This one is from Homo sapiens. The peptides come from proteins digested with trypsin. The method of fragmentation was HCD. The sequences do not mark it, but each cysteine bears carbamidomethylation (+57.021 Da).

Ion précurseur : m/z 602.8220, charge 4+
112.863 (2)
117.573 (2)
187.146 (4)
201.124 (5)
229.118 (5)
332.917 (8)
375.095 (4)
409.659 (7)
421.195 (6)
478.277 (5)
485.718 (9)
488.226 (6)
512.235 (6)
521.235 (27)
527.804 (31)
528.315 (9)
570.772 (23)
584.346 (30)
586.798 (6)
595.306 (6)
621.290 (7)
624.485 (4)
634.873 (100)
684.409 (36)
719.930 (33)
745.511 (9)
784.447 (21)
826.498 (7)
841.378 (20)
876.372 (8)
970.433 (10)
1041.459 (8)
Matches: {"GQRPESGEEAVTLVEGLQKQPR": "90%"}
PTMs: none; Chemical formula: C101H170N32O36; Precursor mass error: +5.5 ppm; Matched intensity: 86%; Backbone bonds with an ion: 9 of 21; Protein: Zinc finger protein 202 (ZNF202, O95125); Residues: 108-129; Taxon: Homo sapiens; Observed mass: 2407.259 Da
Peak labels: 201.124 is internal VT; 229.118 is internal VE; 421.195 is b8++; 478.277 is y8++; 485.718 is b9++; 512.235 is b10-H2O++; 521.235 is b10++; 527.804 is y9++; 528.315 is y4+; 570.772 is b11++; 584.346 is y10++; 621.290 is b12++; 634.873 is y11++; 684.409 is y12++; 719.930 is y13++; 784.447 is y14++; 826.498 is y7+; 841.378 is b8+; 970.433 is b9+; 1041.459 is b10+